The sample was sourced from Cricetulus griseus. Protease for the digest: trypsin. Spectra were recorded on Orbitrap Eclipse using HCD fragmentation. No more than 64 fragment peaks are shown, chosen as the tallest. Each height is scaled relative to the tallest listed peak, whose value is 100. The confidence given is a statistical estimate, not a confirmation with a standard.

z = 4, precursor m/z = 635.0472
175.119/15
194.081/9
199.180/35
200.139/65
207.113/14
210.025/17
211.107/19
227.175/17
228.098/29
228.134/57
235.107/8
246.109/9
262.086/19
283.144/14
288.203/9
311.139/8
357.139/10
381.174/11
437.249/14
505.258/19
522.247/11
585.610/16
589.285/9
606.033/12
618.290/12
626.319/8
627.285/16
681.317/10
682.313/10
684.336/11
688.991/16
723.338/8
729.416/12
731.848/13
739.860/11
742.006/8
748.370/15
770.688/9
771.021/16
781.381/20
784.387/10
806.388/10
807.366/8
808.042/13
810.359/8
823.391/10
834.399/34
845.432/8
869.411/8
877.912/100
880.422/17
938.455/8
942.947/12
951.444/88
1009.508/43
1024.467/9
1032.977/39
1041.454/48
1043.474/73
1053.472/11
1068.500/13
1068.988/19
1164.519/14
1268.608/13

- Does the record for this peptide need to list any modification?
  Negative.

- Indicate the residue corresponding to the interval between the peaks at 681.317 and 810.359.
  The gap equals 129.042 and corresponds to glutamate (E), which has a residue mass of 129.043.

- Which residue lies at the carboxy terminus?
  Arginine, R.

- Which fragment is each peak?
  y1 +R: 175.119
y3 +YV: 437.249
y5 +ED: 681.317
y6 +E: 810.359
y7 +K: 938.455
y8 +D: 1053.472
y10 +SK: 1268.608
y11^2 +V: 684.336
y12^2 +Q: 748.370
y14^2 +GD: 834.399
y15^2 +S: 877.912
y15^3: 585.610
y16^2 +F: 951.444
y17^2 +Y: 1032.977
y17^3: 688.991
y18^2 +A: 1068.500
y20^3 +SS: 770.688
b2 +VQ: 228.134
y12-NH3^2: 739.860
y17-NH3^2: 1024.467
b2-NH3: 211.107
b6-H2O: 618.290
a2: 200.139
AY-CO internal: 207.113
SSA-H2O internal: 228.098
AY internal: 235.107
SSA internal: 246.109
YF-CO internal: 283.144
YF internal: 311.139
y20^3 13C: 771.021

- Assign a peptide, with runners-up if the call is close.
  VQSSAYFSGDQVSKDKEEDYVR - very high

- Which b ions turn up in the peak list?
  b2.

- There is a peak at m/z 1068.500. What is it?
  Ion y18^2 is the peak at m/z 1068.500: the last 18 residues (AYFSGDQVSKDKEEDYVR), charge 2+.